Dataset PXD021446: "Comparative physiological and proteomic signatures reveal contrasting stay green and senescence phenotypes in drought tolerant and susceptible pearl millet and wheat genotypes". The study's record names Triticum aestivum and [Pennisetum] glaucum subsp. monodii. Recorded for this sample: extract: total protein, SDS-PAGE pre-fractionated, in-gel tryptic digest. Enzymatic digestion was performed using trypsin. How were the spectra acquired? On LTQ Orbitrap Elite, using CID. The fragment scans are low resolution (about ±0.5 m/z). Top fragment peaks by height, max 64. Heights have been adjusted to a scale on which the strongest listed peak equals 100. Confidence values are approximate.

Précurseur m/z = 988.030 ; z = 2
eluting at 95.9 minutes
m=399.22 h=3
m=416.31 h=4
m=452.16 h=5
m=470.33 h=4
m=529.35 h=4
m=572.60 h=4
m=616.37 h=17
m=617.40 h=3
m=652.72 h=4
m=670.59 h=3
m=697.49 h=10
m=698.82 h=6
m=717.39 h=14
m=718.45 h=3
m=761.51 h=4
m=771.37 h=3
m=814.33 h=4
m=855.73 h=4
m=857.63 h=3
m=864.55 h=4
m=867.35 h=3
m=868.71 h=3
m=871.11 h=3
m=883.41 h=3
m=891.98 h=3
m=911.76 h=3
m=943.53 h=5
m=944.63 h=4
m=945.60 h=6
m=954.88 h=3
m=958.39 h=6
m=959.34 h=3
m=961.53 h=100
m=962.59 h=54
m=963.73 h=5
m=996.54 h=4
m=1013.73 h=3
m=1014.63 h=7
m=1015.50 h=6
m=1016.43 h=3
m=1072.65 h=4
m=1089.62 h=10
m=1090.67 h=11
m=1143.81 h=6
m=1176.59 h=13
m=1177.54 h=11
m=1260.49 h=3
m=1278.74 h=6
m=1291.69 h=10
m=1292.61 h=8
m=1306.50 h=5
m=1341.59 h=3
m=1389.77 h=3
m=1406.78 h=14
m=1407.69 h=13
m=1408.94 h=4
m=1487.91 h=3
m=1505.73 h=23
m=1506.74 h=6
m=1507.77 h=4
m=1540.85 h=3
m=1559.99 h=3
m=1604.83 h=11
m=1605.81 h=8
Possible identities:
#1 SIGIVVDDSQPFTSIQLR: very strong, 99%
Chemical formula: C87H143N23O29
Monoisotopic mass: 1974.0422 Da
Share of listed intensity explained: 70%
Observed mass: 1974.045 Da
Residues the ladder does not order: S1-I4, Q16-R18
Matched peaks: y3-17 = 399.22, y3 = 416.31, b5 = 470.33, y4 = 529.35, y5 = 616.37, y5 M+1 = 617.40, y6 = 717.39, y6 M+1 = 718.45, a8 = 771.37, y7 = 864.55, y8-18 = 943.53, y8 = 961.53, y8 M+1 = 962.59, b10-18 = 996.54, b10 = 1014.63, y9-17 = 1072.65, y9 = 1089.62, y10 = 1176.59, y10 M+1 = 1177.54, y11 = 1291.69, y11 M+1 = 1292.61, b13-18 = 1341.59, y12 = 1406.78, y12 M+1 = 1407.69, y13 = 1505.73, y13 M+1 = 1506.74, y14 = 1604.83, y14 M+1 = 1605.81